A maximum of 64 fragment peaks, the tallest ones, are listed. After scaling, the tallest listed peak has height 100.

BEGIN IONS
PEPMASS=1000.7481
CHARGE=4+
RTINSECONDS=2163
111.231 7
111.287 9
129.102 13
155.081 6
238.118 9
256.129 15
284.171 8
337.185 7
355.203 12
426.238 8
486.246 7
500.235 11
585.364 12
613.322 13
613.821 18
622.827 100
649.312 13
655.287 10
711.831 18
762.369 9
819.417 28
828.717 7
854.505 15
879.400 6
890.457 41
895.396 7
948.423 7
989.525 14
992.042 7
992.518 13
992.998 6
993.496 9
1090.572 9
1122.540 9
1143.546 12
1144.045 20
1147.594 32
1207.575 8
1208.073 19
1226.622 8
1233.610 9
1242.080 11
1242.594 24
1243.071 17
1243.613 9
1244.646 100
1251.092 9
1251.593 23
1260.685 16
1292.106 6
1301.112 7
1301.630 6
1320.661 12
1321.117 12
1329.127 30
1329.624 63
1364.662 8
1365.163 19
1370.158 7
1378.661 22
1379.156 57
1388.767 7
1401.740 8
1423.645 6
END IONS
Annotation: 284.171: y2+ +HK, 486.246: y4+ +MA, 649.312: y5+ +Y, 819.417: y7+ +GL, 890.457: y8+ +A, 989.525: y9+ +V, 1090.572: y10+ +T, 1147.594: y11+ +G, 1244.646: y12+ +P, 622.827: y12++, 655.287: b12++, 711.831: b13++ +L, 1143.546: b22++, 1207.575: b23++ +Q, 1251.092: b24++ +S, 1329.127: b26++ +VG, 1378.661: b27++ +V, 129.102: y1-H2O+, 613.821: y12-H2O++, 155.081: b2-H2O+, 256.129: b3-H2O+, 1242.080: b24-H2O++, 1292.106: b25-NH3++, 1370.158: b27-NH3++, 1144.045: b22++ 13C, 1208.073: b23++ 13C, 1251.593: b24++ 13C, 1329.624: b26++ 13C, 1379.156: b27++ 13C
Likeliest peptide: ATTN[+0.9840]MFLDKDGNLIAGSNHNGLQSVGVPGTVAGLYMAHK
Certainty: uncertain
Competing matches: ATTNMFLDKDGN[+0.9840]LIAGSNHNGLQSVGVPGTVAGLYMAHK, outside chance; ATTNMFLDKDGNLIAGSNHN[+0.9840]GLQSVGVPGTVAGLYMAHK, outside chance
The doubt is over which residue is modified.

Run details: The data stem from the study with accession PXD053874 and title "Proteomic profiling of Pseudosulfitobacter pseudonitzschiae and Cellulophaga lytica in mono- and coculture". The study's record names Cellulophaga lytica and Pseudosulfitobacter pseudonitzschiae. Sample conditions: material: cells from agar colonies; medium: RMAR agar (1.2% agar). The protein sample was treated with trypsin for digestion. Run on Orbitrap Exploris 480, fragmented with HCD.